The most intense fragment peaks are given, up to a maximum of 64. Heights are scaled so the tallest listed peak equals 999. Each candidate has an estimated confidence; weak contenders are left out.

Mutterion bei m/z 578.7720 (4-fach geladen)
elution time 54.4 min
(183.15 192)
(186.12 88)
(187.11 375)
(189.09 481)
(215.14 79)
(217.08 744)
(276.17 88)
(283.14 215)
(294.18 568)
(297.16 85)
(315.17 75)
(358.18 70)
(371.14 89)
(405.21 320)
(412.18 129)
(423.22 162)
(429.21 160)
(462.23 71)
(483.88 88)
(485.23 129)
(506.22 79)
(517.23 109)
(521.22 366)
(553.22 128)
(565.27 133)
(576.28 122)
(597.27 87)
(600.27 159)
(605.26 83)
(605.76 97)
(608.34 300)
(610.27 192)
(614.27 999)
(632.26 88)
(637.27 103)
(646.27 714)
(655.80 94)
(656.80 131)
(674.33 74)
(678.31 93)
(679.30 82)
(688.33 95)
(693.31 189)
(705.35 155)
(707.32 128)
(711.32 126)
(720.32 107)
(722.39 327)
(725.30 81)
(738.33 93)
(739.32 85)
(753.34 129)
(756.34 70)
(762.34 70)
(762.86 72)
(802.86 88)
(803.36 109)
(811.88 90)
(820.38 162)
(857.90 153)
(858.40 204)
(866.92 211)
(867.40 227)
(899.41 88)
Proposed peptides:
1. SVSELPIM[+15.9949]HQDWLNGKEFK with a calcium ion in place of two protons (+37.947 Da) (unlocalised) (0.40)
Precursor neutral mass: 2311.059 Da
Matched peaks: 187.11 is b2, 276.17 is y2-18, 294.18 is y2, 297.16 is int. GKE-18, 315.17 is int. GKE, 358.18 is int. PIM[+15.9949], 405.21 is y3-18, 423.22 is y3, 429.21 is int. NGKE, 462.23 is int. GKEF, 608.34 is y5, 646.27 is b11^2+, 705.35 is y6-17, 711.32 is y11-18^2+, 720.32 is y11^2+, 722.39 is y6

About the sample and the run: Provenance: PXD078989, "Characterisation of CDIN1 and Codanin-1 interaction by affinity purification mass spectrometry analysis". The sample under study is from Homo sapiens. The sample: strain: HUDEP-2. Cleavage enzyme: trypsin. Instrument: Q Exactive; fragmentation: HCD.